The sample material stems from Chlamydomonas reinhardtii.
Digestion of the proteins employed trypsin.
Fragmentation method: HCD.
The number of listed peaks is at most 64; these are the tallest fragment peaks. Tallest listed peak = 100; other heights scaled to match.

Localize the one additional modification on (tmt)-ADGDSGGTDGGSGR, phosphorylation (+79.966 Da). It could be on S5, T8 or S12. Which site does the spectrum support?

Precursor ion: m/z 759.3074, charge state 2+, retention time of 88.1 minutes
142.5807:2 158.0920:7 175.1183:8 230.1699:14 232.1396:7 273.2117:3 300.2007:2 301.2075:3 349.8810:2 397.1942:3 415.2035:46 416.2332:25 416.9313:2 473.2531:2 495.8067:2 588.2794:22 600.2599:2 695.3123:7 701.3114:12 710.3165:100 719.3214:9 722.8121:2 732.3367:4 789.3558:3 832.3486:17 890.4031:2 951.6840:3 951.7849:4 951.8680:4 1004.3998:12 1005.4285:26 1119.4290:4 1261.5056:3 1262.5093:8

The signal assigned to b8 at 890.4031 and b9 at 1005.4285 is compatible with S12 and not with T8. Supporting ion data: b6 at 732.3367, b7 at 789.3558 and b9 at 1005.4285. Fit: S12, not S5. The modification resides on S12; written in full, (tmt)-ADGDSGGTDGGS(ph)GR.

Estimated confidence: very strong
What each peak is: y1-NH3 (158.0920); y1 (175.1183); intact tag (230.1699); y2 (232.1396); a1 (273.2117); b1 (301.2075); y5-H3PO4 (415.2035); b2 (416.2332); b3 (473.2531); b4 (588.2794); p-H3PO4^2 (710.3165); b6 (732.3367); b7 (789.3558); y10-H3PO4 (832.3486); b8 (890.4031); y12-H3PO4 (1004.3998); b9 (1005.4285); y13-H3PO4 (1119.4290)